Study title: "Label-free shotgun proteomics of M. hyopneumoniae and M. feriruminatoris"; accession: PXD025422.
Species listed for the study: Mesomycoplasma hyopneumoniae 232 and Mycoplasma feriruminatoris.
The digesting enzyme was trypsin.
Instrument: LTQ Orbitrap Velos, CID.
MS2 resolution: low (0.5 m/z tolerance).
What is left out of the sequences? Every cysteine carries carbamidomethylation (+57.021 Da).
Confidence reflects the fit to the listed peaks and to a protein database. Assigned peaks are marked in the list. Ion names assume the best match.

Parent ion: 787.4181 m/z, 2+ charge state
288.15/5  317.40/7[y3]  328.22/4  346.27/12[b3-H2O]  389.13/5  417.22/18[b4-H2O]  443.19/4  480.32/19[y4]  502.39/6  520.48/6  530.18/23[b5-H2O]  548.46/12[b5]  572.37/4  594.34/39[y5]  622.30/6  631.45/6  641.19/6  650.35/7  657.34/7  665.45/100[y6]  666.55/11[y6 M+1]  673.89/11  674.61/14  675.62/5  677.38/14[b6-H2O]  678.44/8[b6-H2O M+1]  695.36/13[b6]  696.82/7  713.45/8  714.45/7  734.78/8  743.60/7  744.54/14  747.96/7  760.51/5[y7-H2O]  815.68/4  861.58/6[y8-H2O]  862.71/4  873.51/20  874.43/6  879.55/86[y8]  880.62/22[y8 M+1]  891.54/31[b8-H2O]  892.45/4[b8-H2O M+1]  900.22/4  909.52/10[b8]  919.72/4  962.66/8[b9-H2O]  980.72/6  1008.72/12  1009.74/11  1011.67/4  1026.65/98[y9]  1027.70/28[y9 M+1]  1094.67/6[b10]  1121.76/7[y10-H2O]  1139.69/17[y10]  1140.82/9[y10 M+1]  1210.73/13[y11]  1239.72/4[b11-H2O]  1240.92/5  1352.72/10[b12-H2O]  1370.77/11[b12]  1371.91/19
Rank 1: ESFALFTIANYLGK
Confidence in the match: very high
Next best: none in contention
Modifications: none; Calculated mass: 1572.8188 Da; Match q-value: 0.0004